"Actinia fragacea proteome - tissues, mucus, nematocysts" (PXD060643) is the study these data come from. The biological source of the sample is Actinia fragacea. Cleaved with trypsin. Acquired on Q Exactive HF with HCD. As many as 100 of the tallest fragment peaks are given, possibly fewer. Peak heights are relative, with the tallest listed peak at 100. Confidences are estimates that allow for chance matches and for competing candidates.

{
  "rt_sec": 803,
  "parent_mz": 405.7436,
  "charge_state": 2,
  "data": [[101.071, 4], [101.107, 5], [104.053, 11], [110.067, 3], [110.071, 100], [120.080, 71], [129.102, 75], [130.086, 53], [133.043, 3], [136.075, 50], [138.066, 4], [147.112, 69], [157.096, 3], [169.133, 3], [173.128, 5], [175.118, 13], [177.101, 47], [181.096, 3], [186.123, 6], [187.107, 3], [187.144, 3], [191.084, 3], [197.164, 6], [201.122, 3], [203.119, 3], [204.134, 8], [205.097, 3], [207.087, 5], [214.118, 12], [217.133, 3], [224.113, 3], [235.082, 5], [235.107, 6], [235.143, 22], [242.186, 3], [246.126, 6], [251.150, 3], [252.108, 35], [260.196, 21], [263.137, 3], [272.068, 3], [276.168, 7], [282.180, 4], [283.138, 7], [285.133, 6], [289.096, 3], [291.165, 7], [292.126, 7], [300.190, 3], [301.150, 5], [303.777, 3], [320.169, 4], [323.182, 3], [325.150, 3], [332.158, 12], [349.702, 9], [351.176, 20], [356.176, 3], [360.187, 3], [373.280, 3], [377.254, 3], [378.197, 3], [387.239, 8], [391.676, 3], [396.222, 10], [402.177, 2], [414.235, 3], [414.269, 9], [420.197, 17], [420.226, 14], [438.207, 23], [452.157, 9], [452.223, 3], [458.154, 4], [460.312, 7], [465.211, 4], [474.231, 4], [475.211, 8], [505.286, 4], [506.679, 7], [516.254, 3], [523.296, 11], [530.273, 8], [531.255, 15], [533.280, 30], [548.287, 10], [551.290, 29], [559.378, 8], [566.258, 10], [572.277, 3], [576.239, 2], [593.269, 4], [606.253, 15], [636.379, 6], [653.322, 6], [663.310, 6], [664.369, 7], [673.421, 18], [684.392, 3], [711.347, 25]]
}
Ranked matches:
  HNVSLLK	0.99
Modified residues: none; Calculated monoisotopic mass: 809.4759 Da; Intensity explained: 49%; Cleavages seen: 6 of 6; Source protein: Propionyl-CoA carboxylase alpha chain, mitochondrial (LOC116286391, A0A6P8GWY6); Order not shown by the fragments: none
Fragment annotation: 147.112: y1 | 260.196: y2 | 373.280: y3 | 460.312: y4 | 559.378: y5 | 673.421: y6 | 252.108: b2 | 351.176: b3 | 438.207: b4 | 551.290: b5 | 664.369: b6 | 129.102: y1-H2O | 130.086: y1-NH3 | 242.186: y2-H2O | 235.082: b2-NH3 | 420.197: b4-H2O | 533.280: b5-H2O | 224.113: a2 | 323.182: a3 | 523.296: a5 | 636.379: a6 | 282.180: internal VSL-H2O | 283.138: internal NVS-H2O | 300.190: internal VSL | 301.150: internal NVS | 414.235: internal NVSL | 101.107: Imm-K | 110.071: Imm-H